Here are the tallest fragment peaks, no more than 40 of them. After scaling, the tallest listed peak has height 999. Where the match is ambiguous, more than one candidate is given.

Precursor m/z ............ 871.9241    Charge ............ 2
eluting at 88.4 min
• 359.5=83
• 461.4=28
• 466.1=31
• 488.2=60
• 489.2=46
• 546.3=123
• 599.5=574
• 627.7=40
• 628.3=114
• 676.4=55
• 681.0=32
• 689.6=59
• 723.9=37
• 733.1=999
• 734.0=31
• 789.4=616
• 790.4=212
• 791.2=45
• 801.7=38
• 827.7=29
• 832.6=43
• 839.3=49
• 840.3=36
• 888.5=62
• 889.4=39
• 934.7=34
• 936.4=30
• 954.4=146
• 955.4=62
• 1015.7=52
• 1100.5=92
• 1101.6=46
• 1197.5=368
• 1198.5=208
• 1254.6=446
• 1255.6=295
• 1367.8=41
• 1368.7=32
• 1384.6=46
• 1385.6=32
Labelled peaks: y4 (488.2), b4 (489.2), b5 (546.3), y11²⁺ (599.5), y12²⁺ (628.3), y14-H2O²⁺ (723.9), y14²⁺ (733.1), y7 (789.4), y8 (888.5), y8 M+1 (889.4), b9-H2O (936.4), b9 (954.4), b9 M+1 (955.4), y10 (1100.5), y10 M+1 (1101.6), y11 (1197.5), y11 M+1 (1198.5), y12 (1254.6), b13 (1384.6), b13 M+1 (1385.6)
Peptide: YDPIGPPDVPGFEPSR 99%
PTMs: none | Chemical formula: C80H115N19O25 | Theoretical neutral mass: 1741.8312 Da | Explained intensity: 77% | Bonds covered: 8 of 15

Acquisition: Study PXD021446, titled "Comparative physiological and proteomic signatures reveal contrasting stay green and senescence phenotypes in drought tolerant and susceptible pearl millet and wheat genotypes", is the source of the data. The study covers Triticum aestivum and [Pennisetum] glaucum subsp. monodii. Recorded for this sample: extract: total protein, SDS-PAGE pre-fractionated, in-gel tryptic digest. The peptides result from digestion with trypsin. The instrument in this experiment was LTQ Orbitrap Elite; ions were fragmented by CID. Expect fragment mass errors of up to 0.5 m/z.